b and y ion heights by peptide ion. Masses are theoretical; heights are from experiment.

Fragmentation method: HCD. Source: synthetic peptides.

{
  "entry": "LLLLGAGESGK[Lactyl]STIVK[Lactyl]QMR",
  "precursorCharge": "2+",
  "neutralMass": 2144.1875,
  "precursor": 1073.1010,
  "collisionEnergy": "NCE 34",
  "peakList": [[175.119, 318, "y1+"], [227.175, 1000, "b2+"], [306.159, 142, "y2+"], [340.259, 434, "b3+"], [434.218, 212, "y3+"], [634.334, 421, "y4+"], [733.403, 252, "y5+"], [846.487, 173, "y6+"], [947.534, 196, "y7+"], [1034.566, 507, "y8+"], [1234.682, 170, "y9+"], [1291.704, 509, "y10+"], [1378.736, 709, "y11+"], [1507.778, 159, "y12+"], [1564.800, 709, "y13+"], [1635.837, 211, "y14+"], [1692.859, 745, "y15+"], [1805.943, 115, "y16+"]]
}

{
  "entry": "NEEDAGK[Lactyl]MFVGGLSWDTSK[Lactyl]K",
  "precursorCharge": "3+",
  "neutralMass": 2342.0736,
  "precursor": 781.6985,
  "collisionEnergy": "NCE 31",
  "peakList": [[147.113, 283, "y1+"], [244.093, 317, "b2+"], [347.229, 172, "y2+"], [408.672, 180, "b7++"], [434.261, 81, "y3+"], [474.192, 213, "b8++"], [488.162, 135, "b4+"], [518.769, 50, "y8++"], [535.309, 320, "y4+"], [559.199, 23, "b5+"], [597.261, 158, "b10++"], [616.221, 42, "b6+"], [650.336, 394, "y5+"], [754.340, 128, "b14++"], [764.379, 81, "y13++"], [816.337, 304, "b7+"], [836.415, 523, "y6+"], [847.380, 60, "b15++"], [923.447, 1000, "y7+"], [947.378, 297, "b8+"], [1036.531, 31, "y8+"], [1093.552, 136, "y9+"], [1150.574, 568, "y10+"], [1249.642, 346, "y11+"], [1307.557, 102, "b12+"], [1527.751, 19, "y13+"]]
}

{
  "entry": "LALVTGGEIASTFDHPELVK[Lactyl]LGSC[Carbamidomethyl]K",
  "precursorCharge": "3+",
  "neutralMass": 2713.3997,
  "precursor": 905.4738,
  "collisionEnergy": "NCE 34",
  "peakList": [[147.113, 65, "y1+"], [185.128, 1000, "b2+"], [298.213, 608, "b3+"], [397.281, 33, "b4+"], [451.197, 153, "y4+"], [498.329, 28, "b5+"], [1109.046, 57, "y20++"], [1204.639, 93, "b23++"], [1454.731, 26, "y12+"]]
}

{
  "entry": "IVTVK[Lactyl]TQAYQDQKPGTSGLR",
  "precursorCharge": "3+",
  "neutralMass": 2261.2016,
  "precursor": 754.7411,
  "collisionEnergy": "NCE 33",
  "peakList": [[175.119, 95, "y1+"], [213.160, 268, "b2+"], [314.207, 176, "b3+"], [344.193, 18, "y7++"], [345.224, 26, "y3+"], [408.240, 19, "y8++"], [413.276, 25, "b4+"], [432.257, 44, "y4+"], [472.270, 21, "y9++"], [529.783, 16, "y10++"], [533.304, 19, "y5+"], [590.326, 47, "y6+"], [593.812, 31, "y11++"], [613.392, 14, "b5+"], [675.344, 104, "y12++"], [687.378, 1000, "y7+"], [710.863, 134, "y13++"], [774.892, 109, "y14++"], [815.473, 117, "y8+"], [825.416, 403, "y15++"], [925.474, 375, "y16++"], [943.532, 221, "y9+"], [975.008, 90, "y17++"], [1025.532, 222, "y18++"], [1058.559, 168, "y10+"], [1075.066, 27, "y19++"], [1186.617, 152, "y11+"], [1349.681, 175, "y12+"], [1420.718, 139, "y13+"], [1548.776, 46, "y14+"], [1649.824, 61, "y15+"]]
}

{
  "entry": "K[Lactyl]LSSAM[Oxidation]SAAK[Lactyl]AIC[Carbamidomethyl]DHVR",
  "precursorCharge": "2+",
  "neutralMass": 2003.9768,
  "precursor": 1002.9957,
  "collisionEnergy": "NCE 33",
  "peakList": [[175.119, 352, "y1+"], [274.187, 142, "y2+"], [314.207, 583, "b2+"], [401.239, 647, "b3+"], [411.246, 1000, "y3+"], [526.273, 182, "y4+"]]
}

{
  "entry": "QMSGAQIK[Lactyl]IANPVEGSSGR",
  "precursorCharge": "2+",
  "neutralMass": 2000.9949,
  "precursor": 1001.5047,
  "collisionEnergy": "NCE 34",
  "peakList": [[175.119, 87, "y1+"], [232.140, 49, "y2+"], [260.106, 101, "b2+"], [319.172, 59, "y3+"], [347.138, 73, "b3+"], [406.204, 66, "y4+"], [463.226, 458, "y5+"], [475.197, 152, "b5+"], [592.269, 198, "y6+"], [603.255, 81, "b6+"], [691.337, 28, "y7+"], [716.340, 65, "b7+"], [788.390, 803, "y8+"], [902.433, 490, "y9+"], [916.456, 60, "b8+"], [973.470, 1000, "y10+"], [1086.554, 819, "y11+"], [1286.670, 952, "y12+"], [1399.754, 431, "y13+"], [1527.812, 236, "y14+"], [1598.850, 65, "y15+"], [1655.871, 112, "y16+"], [1742.903, 142, "y17+"]]
}

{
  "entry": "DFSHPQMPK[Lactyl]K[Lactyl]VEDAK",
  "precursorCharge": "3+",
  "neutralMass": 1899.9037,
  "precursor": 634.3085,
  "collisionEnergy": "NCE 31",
  "peakList": [[147.113, 539, "y1+"], [167.092, 59, "y3++"], [218.150, 779, "y2+"], [263.103, 100, "b2+"], [333.177, 354, "y3+"], [350.135, 51, "b3+"], [356.656, 34, "b6++"], [381.206, 109, "y6++"], [462.219, 318, "y4+"], [487.194, 209, "b4+"], [529.790, 1000, "y8++"], [561.288, 563, "y5+"], [584.246, 14, "b5+"], [595.310, 18, "y9++"], [659.340, 18, "y10++"], [712.305, 851, "b6+"], [761.404, 745, "y6+"], [819.911, 141, "y13++"], [843.345, 436, "b7+"], [940.398, 92, "b8+"], [961.520, 157, "y7+"], [1058.573, 583, "y8+"], [1140.514, 215, "b9+"], [1189.613, 9, "y9+"], [1340.630, 9, "b10+"], [1439.699, 29, "b11+"]]
}